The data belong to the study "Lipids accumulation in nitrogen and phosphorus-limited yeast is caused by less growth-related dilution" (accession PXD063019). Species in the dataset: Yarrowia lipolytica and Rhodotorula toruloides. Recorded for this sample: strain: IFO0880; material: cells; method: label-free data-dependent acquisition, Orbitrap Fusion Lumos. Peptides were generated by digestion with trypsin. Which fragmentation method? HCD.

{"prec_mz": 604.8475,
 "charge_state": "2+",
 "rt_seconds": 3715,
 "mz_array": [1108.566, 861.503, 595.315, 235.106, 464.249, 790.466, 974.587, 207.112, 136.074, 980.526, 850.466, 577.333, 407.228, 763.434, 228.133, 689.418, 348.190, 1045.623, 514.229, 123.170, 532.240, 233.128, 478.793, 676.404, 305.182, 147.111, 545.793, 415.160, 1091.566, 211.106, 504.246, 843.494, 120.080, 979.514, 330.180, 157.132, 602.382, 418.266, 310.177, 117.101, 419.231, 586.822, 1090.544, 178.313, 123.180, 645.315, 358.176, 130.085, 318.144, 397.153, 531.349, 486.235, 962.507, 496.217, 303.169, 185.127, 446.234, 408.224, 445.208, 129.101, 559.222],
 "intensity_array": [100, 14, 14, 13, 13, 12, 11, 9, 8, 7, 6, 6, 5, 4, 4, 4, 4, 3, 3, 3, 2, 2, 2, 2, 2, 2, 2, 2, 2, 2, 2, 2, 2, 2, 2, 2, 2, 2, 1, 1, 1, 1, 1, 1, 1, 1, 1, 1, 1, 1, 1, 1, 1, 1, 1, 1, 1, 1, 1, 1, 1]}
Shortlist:
* YALATSALLSAK: 99%
Modifications: none
Elemental formula: C55H93N13O17
Marked peaks: y1 (147.111), y3 (305.182), y4 (418.266), y5 (531.349), y6 (602.382), y7 (689.418), y8 (790.466), y9 (861.503), y10 (974.587), y11 (1045.623), b2 (235.106), b3 (348.190), b4 (419.231), y1-H2O (129.101), y1-NH3 (130.085), y9-H2O (843.494), y10-H2O^2 (478.793), b3-H2O (330.180), a2 (207.112), Imm-Y (136.074)